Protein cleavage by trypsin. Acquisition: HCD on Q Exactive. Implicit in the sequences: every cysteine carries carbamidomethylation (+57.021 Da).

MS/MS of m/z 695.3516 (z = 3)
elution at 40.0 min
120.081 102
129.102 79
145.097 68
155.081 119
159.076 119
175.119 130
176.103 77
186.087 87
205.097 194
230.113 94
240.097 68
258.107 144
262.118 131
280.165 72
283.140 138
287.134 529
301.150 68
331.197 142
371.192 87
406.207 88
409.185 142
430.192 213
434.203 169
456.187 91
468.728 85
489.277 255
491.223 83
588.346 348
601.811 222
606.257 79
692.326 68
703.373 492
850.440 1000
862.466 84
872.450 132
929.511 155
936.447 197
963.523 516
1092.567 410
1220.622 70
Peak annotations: y3 (331.197) | y6 (692.326) | y8 (936.447) | y8^2 (468.728) | b8 (862.466) | y1-H2O (129.102) | y8-CH4SO (872.450) | immonium F (120.081)
Candidates:
  KFTGEVSLTGQPFVM[+15.9949]DPSK (confidence 0.90)
Modified residues: oxidation on M15
Elemental formula: C93H146N22O30S
Mass error: +1.6 ppm
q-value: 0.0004
Precursor neutral mass: 2083.033 Da
Order taken from the database: K1-L8, T9-Q11, P12-F13, V14-D16, P17-K19